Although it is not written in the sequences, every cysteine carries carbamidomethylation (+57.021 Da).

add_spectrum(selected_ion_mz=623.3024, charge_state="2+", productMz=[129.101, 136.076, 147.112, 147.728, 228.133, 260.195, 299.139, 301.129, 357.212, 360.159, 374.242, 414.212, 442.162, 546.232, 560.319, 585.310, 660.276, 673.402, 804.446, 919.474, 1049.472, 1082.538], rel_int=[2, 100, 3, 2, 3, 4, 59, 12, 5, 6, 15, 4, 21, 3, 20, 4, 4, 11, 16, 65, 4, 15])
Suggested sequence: YYDMIWNIK (99%)
Molecular formula: C60H84N12O15S | Monoisotopic mass: 1244.5900 Da | Precursor mass error: +0.2 ppm | Measured neutral mass: 1244.590 Da | Residues the ladder does not order: none
Marked peaks: 129.101: y1-H2O, 136.076: imm. Y, 147.112: y1, 228.133: internal NI, 260.195: y2, 299.139: a2, 301.129: internal WN, 357.212: y3-NH3, 360.159: internal DMI, 374.242: y3, 414.212: internal IWN, 442.162: b3, 560.319: y4, 673.402: y5, 804.446: y6, 919.474: y7, 1082.538: y8

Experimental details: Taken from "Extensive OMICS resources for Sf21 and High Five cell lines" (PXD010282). Species in the dataset: Spodoptera frugiperda and Trichoplusia ni. Conditions of this sample: strain: High Five; material: cells; extract: tryptic peptides, high pH reversed-phase prefractionated; method: MaxQuant Andromeda peak list, HCD FTMS. The proteins underwent trypsin digestion. Note that fragments of known charge are reported as if singly charged.